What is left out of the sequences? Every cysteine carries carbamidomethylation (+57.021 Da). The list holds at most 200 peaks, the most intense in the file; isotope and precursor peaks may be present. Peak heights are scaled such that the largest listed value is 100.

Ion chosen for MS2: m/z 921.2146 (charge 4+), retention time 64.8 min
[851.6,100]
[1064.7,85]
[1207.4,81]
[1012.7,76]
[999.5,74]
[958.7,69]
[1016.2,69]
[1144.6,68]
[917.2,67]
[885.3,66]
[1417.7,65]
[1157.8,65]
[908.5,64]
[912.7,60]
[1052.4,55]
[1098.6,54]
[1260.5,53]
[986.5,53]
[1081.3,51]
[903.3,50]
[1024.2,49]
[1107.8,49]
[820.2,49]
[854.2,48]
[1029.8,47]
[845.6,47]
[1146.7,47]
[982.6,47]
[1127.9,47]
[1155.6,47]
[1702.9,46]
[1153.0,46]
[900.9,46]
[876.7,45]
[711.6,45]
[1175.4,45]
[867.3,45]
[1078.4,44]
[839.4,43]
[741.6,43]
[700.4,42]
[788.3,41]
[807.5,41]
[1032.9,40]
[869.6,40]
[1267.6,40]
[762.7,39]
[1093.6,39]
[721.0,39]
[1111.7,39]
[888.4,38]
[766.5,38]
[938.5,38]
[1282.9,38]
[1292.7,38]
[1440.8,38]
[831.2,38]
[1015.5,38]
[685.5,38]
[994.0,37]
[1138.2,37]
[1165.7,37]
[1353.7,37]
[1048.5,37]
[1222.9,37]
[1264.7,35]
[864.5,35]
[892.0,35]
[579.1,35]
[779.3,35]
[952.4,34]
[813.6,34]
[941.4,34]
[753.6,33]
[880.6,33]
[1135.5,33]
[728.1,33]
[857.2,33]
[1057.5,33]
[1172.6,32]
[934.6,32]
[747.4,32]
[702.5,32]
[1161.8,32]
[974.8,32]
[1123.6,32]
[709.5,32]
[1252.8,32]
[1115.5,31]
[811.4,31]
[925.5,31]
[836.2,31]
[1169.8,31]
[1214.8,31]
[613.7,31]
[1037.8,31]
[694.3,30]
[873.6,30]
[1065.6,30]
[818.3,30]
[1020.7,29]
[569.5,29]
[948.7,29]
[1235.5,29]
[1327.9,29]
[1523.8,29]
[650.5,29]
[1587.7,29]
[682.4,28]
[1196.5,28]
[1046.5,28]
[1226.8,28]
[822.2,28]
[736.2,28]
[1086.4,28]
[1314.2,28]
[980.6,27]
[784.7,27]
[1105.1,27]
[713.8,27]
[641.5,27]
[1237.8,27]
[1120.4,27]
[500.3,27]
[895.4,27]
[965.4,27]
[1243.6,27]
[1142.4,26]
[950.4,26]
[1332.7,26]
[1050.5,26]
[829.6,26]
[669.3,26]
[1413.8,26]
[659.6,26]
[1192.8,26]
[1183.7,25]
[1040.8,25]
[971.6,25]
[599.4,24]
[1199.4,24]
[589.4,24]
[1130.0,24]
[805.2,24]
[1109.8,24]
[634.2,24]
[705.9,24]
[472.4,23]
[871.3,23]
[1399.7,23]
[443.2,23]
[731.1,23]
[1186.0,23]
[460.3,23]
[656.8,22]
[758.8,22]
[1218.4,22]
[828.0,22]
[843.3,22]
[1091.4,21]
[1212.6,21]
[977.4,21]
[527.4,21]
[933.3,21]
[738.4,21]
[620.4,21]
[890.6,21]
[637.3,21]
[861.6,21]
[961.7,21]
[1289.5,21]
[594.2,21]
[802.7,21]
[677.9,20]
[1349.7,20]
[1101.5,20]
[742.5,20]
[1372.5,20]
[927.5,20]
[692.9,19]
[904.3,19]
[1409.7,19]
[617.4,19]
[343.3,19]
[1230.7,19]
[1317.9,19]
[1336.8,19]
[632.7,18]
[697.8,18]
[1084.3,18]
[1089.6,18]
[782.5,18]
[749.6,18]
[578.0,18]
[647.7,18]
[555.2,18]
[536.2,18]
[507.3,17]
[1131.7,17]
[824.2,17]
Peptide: LSDGGKAANANVGIGDIVLTIDGISADGM[+15.9949]THLEAQNK
Confidence: probable, 90%
Formula: C154H257N45O57S; Mass error: -0.6 ppm; Protein's organism: Pogona vitticeps
Fragment annotation: 999.5 (b11), 1144.6 (y10), 1417.7 (y13), 1098.6 (b12), 1155.6 (b13), 1702.9 (y16), 839.4 (y7), 700.4 (b8), 721.0 (b16++), 1292.7 (y25++), 1440.8 (b16), 1015.5 (y19++), 702.5 (y6), 1587.7 (y15), 682.4 (b8-H2O), 500.3 (b11++), 589.4 (y5), 1399.7 (y13-H2O or y27++), 460.3 (y4), 1212.6 (b26++)

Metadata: Species: Pogona vitticeps. Enzyme: trypsin. The data come from Orbitrap Fusion Lumos. Fragment masses are of low resolution, good to about 0.5 m/z.